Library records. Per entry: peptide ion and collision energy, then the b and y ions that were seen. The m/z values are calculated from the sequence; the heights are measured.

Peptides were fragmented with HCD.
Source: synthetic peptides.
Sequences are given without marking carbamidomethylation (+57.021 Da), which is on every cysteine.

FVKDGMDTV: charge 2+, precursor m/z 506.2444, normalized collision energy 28
118.086	43	y1
219.134	18	y2
247.144	30	b2
334.161	3	y3
375.239	3	b3
397.181	14	b7^2+
447.705	18	b8^2+
490.266	7	b4
547.287	2	b5
637.250	2	y6
678.328	14	b6
765.345	100	y7
793.355	58	b7
864.413	19	y8
894.403	26	b8

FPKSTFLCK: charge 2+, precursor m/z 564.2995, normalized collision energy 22
147.113	11	y1
245.128	15	b2
307.143	13	y2
373.223	11	b3
420.228	3	y3
442.239	100	y7^2+
460.255	3	b4
490.765	81	y8^2+
561.303	3	b5
567.296	2	y4
668.344	5	y5
708.372	2	b6
755.376	25	y6
821.456	12	b7
883.471	22	y7
981.486	11	b8

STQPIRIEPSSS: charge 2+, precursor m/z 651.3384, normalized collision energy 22
189.087	14	b2
193.082	12	y2
317.146	14	b3
377.167	78	y4
493.269	12	y9^2+
506.209	7	y5
527.282	4	b5
555.301	9	b10^2+
557.299	39	y10^2+
598.817	19	b11^2+
619.293	9	y6
683.383	5	b6
775.394	10	y7
796.468	9	b7
888.479	3	y8
925.510	79	b8
985.531	100	y9
1109.595	14	b10
1113.590	9	y10

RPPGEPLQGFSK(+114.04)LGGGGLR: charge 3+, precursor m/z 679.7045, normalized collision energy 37
175.119	14	y1
254.161	7	b2
269.143	2	b5^2+
288.203	1	y2
317.669	14	b6^2+
345.224	2	y3
351.214	2	b3
374.211	3	b7^2+
402.246	3	y4
408.235	5	b4
436.259	2	y8^2+
438.240	4	b8^2+
459.267	13	y5
466.751	9	b9^2+
479.775	1	y9^2+
516.289	100	y6
537.278	58	b5
553.309	1	y10^2+
629.373	77	y7
634.331	7	b6
702.391	3	y13^2+
747.415	30	b7
871.511	16	y8
875.473	14	b8
932.495	27	b9
941.003	2	y18^2+
958.543	33	y9
1079.563	9	b10
1105.611	7	y10
1162.633	22	y11
1166.595	13	b11
1290.691	6	y12

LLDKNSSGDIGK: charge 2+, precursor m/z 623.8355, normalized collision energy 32
147.113	73	y1
204.134	100	y2
227.175	41	b2
317.218	85	y3
342.202	15	b3
453.238	34	y9^2+
465.730	7	b9^2+
470.297	9	b4
489.267	12	y5
510.751	70	y10^2+
567.293	54	y11^2+
576.299	27	y6
584.340	15	b5
663.331	44	y7
777.374	86	y8
905.469	33	y9
930.453	50	b9
1020.496	99	y10
1043.537	14	b10

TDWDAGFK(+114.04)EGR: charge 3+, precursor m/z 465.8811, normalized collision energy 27
175.119	10	y1
217.082	100	b2
232.140	51	y2
302.164	23	y4^2+
361.183	98	y3
375.698	36	y5^2+
403.161	7	b3
404.209	38	y6^2+
439.728	51	y7^2+
497.241	40	y8^2+
518.188	16	b4
589.225	3	b5
590.281	95	y9^2+
603.321	94	y4
646.247	11	b6
647.794	29	y10^2+
750.389	33	y5
793.315	6	b7
807.411	89	y6
878.448	88	y7
993.475	75	y8

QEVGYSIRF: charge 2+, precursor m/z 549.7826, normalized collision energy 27
166.086	13	y1
258.108	25	b2
322.187	10	y2
343.187	2	y5^2+
357.177	9	b3
421.232	10	y7^2+
435.271	8	y3
467.243	11	b8^2+
522.303	61	y4
685.367	26	y5
742.388	100	y6
841.457	73	y7
970.499	9	y8

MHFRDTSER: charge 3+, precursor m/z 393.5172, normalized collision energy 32
175.119	100	y1
269.107	18	b2
382.188	16	y6^2+
391.194	10	y3
455.723	100	y7^2+
492.241	24	y4
524.252	67	y8^2+
607.268	20	y5

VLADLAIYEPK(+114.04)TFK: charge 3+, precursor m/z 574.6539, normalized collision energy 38
147.113	8	y1
213.160	25	b2
284.197	9	b3
294.181	7	y2
367.713	18	y5^2+
395.229	20	y3
399.224	15	b4
512.308	9	b5
570.308	6	y8^2+
583.345	15	b6
637.367	11	y4
696.429	2	b7
734.420	100	y5
863.462	12	y6
1026.526	26	y7
1139.609	10	y8
1210.647	5	y9